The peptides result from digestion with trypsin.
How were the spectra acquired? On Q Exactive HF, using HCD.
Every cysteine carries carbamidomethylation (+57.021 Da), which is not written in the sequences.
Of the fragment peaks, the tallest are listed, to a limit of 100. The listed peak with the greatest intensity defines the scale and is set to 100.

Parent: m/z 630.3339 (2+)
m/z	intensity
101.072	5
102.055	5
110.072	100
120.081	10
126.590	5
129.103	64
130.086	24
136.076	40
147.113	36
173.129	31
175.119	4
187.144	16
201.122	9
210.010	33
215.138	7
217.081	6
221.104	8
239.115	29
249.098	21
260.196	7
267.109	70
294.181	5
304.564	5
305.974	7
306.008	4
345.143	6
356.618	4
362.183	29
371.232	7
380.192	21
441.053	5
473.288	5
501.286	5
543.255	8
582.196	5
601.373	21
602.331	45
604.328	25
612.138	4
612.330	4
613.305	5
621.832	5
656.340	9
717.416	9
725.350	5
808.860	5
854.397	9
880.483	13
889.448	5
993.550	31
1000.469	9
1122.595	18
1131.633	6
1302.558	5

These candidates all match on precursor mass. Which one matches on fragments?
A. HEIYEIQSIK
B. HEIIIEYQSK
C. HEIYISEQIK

Pick C, HEIYISEQIK.

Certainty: 0.99
Marked peaks: y1+ (147.113) | y2+ (260.196) | y5+ (604.328) | y6+ (717.416) | y7+ (880.483) | y8+ (993.550) | y9+ (1122.595) | b2+ (267.109) | b3+ (380.192) | b4+ (543.255) | b5+ (656.340) | b8+ (1000.469) | y1-H2O+ (129.103) | y1-NH3+ (130.086) | y3-NH3+ (371.232) | b2-H2O+ (249.098) | b3-H2O+ (362.183) | b6-H2O+ (725.350) | b7-H2O+ (854.397) | a2+ (239.115) | int(IS-CO) (173.129) | int(IS) (201.122) | int(SE) (217.081) | int(SEQ) (345.143) | immonium Q (101.072) | immonium E (102.055) | immonium H (110.072) | immonium Y (136.076)